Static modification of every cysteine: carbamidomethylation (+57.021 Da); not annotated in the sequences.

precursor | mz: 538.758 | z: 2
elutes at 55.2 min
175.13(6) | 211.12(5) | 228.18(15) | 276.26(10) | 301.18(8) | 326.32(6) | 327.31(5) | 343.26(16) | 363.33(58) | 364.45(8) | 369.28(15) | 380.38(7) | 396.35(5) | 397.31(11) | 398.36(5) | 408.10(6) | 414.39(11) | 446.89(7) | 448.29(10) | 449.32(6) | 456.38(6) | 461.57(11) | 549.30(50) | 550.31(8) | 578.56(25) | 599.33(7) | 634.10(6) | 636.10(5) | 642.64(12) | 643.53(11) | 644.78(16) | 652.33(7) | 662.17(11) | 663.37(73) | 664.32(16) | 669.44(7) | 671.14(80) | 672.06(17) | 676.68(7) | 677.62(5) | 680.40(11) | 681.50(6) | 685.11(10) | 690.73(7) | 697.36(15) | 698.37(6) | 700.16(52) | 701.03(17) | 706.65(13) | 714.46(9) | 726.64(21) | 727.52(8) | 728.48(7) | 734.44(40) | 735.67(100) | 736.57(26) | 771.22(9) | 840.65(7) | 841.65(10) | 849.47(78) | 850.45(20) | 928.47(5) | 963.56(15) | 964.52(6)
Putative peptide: LNDANWSTR
Confidence in the match: very strong, 99%
Modified residues: none
Formula: C45H69N15O16
Calculated monoisotopic mass: 1075.5047 Da
Explained intensity: 44%
Backbone bonds with an ion: 8 of 8
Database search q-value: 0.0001
Measured neutral mass: 1075.501 Da
Fragment ions:
175.13  y_1
211.12  b_2-NH3
228.18  b_2
276.26  y_2
326.32  b_3-NH3
343.26  b_3
363.33  y_3
364.45  y_3 isotope
396.35  b_4-H2O
397.31  b_4-NH3
414.39  b_4
549.30  y_4
550.31  y_4 isotope
663.37  y_5
664.32  y_5 isotope
697.36  b_6-NH3
698.37  b_6-NH3 isotope
714.46  b_6
734.44  y_6
849.47  y_7
850.45  y_7 isotope
963.56  y_8
964.52  y_8 isotope

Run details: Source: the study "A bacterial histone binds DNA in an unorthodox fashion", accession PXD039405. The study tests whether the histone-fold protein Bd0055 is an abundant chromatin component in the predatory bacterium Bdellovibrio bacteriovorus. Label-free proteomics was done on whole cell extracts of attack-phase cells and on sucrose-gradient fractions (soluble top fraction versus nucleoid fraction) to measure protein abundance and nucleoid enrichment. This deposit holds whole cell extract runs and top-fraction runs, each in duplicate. Experimental condition: organism: Bdellovibrio bacteriovorus; material: cells; extract: sucrose gradient top fraction (soluble cytosolic proteins); method: LTQ Orbitrap Velos, CID, 120 min stepped gradient. The digesting enzyme was trypsin. Peptide fragmentation: CID. Fragment tolerance: 0.5 m/z.